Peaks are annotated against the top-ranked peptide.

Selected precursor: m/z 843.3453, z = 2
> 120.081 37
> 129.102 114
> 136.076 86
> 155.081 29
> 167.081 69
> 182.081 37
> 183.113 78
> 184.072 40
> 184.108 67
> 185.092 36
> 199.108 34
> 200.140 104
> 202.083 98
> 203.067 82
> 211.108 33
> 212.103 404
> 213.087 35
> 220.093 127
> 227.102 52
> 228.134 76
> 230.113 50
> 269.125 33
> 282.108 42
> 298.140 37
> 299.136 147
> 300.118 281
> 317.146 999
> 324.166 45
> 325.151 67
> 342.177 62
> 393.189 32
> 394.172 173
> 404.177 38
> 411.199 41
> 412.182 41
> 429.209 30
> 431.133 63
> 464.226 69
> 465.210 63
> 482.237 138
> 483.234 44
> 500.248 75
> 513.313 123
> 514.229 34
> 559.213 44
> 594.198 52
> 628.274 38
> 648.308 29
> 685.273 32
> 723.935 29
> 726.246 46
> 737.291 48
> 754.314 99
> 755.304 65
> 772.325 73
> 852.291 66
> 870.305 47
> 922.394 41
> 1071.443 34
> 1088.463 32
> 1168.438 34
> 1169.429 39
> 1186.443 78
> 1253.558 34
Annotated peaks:
mz,ion
136.08,immonium Y
167.08,internal PS-H2O
184.11,internal PN-CO
185.09,internal PS
200.14,a2
202.08,y2-H2O
203.07,y2-NH3
211.11,b2-NH3
212.10,internal PN
220.09,y2
228.13,b2
299.14,y3-H2O
300.12,y3-NH3
317.15,y3
324.17,b3-H2O
325.15,b3-NH3
342.18,b3
404.18,y4
411.20,b4-H2O
412.18,b4-NH3
429.21,b4
482.24,b5-H2O
483.23,b5-H2O M+1
500.25,b5
726.25,internal PS(+79.97)PSYN
922.39,y9
1088.46,y11-H3PO4
1168.44,y11-H2O
1169.43,y11-H2O M+1
1186.44,y11
Best match: QVNSAPS(+79.97)PSYNGSPNS [90%]; or QVNSAPSPS(+79.97)YNGSPNS [5%]
These differ only in where the modification sits.
Modifications: phosphorylation on S7; Molecular formula: C66H101N20O30P; Calculated mass: 1684.6730 Da; Mass error: +1.8 ppm; Intensity explained: 65%; Bond coverage: 8 of 15; Precursor neutral mass: 1684.676 Da; Residues whose order the peaks leave open: Q1-V2, P6-S7, P8-G12, N15-S16

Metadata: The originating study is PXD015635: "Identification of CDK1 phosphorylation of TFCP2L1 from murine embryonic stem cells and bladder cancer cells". Species in the dataset: Homo sapiens and Mus musculus.